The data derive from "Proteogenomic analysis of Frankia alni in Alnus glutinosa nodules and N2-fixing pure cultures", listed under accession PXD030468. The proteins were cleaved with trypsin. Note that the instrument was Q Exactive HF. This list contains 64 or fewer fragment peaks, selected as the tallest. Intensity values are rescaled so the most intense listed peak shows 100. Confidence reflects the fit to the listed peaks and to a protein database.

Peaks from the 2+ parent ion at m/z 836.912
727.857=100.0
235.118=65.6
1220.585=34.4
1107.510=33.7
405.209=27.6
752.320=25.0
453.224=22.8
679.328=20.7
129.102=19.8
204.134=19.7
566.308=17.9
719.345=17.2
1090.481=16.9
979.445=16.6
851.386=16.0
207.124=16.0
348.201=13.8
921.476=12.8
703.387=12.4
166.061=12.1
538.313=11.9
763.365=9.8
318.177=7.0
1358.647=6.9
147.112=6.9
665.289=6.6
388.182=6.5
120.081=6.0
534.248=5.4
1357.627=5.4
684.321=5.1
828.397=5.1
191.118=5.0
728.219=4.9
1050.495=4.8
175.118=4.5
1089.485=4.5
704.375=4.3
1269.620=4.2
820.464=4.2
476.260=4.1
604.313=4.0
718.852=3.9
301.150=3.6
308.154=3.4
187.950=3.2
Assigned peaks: 147.11 -> y(1), 204.13 -> y(2), 318.18 -> y(3), 405.21 -> y(4), 534.25 -> y(5), 665.29 -> y(6), 752.32 -> y(7), 851.39 -> y(8), 979.45 -> y(9), 1107.51 -> y(10), 1220.59 -> y(11), 1357.63 -> y(12), 679.33 -> y(12)++, 727.86 -> y(13)++, 763.37 -> y(14)++, 453.22 -> b(4), 566.31 -> b(5), 921.48 -> b(8), 129.10 -> y(1)-H2O, 301.15 -> y(3)-NH3, 388.18 -> y(4)-NH3, 1089.49 -> y(10)-H2O, 1090.48 -> y(10)-NH3, 718.85 -> y(13)-H2O++, 719.35 -> y(13)-NH3++, 191.12 -> a(2), 538.31 -> a(5), 828.40 -> precursor-NH3++, 207.12 -> internal PH-CO, 235.12 -> internal PH, 348.20 -> internal PHI, 476.26 -> internal PHIQ, 703.39 -> internal PHIQQV, 120.08 -> F immonium
Top hit: FAPHIQQVSMESNGK
Probability: 99%
Other contenders: none found
Theoretical neutral mass: 1671.8039 Da
Matched intensity: 91%
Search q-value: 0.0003
Observed mass: 1671.809 Da
Residues whose order the peaks leave open: none